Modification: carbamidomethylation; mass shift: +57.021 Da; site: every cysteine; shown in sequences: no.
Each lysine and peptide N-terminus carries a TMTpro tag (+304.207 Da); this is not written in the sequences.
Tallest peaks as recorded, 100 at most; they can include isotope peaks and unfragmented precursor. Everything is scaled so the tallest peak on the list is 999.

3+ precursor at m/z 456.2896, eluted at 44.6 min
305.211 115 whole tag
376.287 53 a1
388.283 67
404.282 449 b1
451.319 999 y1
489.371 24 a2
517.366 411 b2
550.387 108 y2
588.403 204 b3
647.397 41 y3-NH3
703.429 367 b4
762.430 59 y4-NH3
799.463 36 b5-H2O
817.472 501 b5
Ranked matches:
  VIADNVK - 99%
Formula: C49[13C]14H109N11[15N]4O17
Mass error: -0.5 ppm
Bond coverage: 6 of 6
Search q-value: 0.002
Observed mass: 1365.847 Da
Stretches of unproven order: none

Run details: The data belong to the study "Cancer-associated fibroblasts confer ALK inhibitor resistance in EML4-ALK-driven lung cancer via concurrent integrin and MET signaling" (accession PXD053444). Taxon: Homo sapiens. Cleavage enzyme: trypsin. Mass spectrometer used: Q Exactive.